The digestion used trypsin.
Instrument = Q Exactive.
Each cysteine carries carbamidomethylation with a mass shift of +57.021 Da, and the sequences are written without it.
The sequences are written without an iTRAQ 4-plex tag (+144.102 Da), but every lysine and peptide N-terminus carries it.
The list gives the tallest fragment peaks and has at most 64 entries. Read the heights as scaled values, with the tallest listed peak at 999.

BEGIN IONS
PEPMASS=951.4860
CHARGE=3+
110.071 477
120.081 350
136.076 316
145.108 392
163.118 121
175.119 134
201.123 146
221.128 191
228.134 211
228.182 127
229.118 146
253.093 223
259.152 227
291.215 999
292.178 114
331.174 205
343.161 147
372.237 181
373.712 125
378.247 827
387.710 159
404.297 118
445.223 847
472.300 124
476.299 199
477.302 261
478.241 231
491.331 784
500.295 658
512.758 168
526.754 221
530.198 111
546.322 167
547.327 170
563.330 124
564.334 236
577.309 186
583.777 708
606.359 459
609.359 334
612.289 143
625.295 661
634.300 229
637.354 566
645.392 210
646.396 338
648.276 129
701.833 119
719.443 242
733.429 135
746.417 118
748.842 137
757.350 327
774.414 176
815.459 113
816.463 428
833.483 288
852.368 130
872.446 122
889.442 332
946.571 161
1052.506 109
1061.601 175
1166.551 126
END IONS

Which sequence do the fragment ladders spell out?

Precursor at m/z 951.4860 and 3+, hence neutral mass 2851.436 Da.

y ladder from the C-terminus, baseline water + proton = 19.018:
y1 291.215: +272.197 = K(+144.10)
y2 378.247: +87.032 = S
y3 491.331: +113.084 = L/I
y4 606.359: +115.028 = D
y5 719.443: +113.084 = L/I
y6 833.483: +114.040 = N
y7 946.571: +113.088 = L/I
y8 1061.601: +115.030 = D
Remaining mass between the last y ion and MH+: 1790.84 = a gap (residues unknown)

The b ladder begins at 1.007 (a proton) and is read from the N-terminus:
b1 259.152: +258.145 = N with the terminal +144.10
b2 372.237: +113.085 = L/I
b3 500.295: +128.058 = Q
b4 637.354: +137.059 = H
b5 774.414: +137.060 = H
b6 889.442: +115.028 = D
b7 1052.506: +163.064 = Y
b8 1166.551: +114.045 = N

Joining the ladders at b 1166.551 and y 1061.601: 625.30 = a gap (residues unknown)

These steps get as far as NLQHHDYN[625.30]DLNLDLSK, leaving the gaps open. L stands for leucine or isoleucine, which have the same mass.

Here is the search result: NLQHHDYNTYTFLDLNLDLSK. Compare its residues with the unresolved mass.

Gap 625.30 -> TYTFL (625.311)
Whole peptide: calculated 2851.438 Da, measured 2851.436.

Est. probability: 99%
Fragment annotation: immonium H at 110.071; immonium F at 120.081; immonium Y at 136.076; intact tag at 145.108; int LS at 201.123; int LN at 228.134; int LD at 229.118; int HD at 253.093; b1 at 259.152; y1 at 291.215; int DLN at 343.161; b2 at 372.237; y2 at 378.247; b5²⁺ at 387.710; b6²⁺ at 445.223; a3 at 472.300; y3 at 491.331; b3 at 500.295; b7²⁺ at 526.754; int HDYN at 530.198; b8²⁺ at 583.777; y4 at 606.359; a4 at 609.359; b9-H2O²⁺ at 625.295; b9²⁺ at 634.300; b4 at 637.354; y5 at 719.443; a5 at 746.417; b11-H2O²⁺ at 757.350; b5 at 774.414; y6-NH3 at 816.463; y6 at 833.483; b6 at 889.442; y7 at 946.571; b7 at 1052.506; y8 at 1061.601; b8 at 1166.551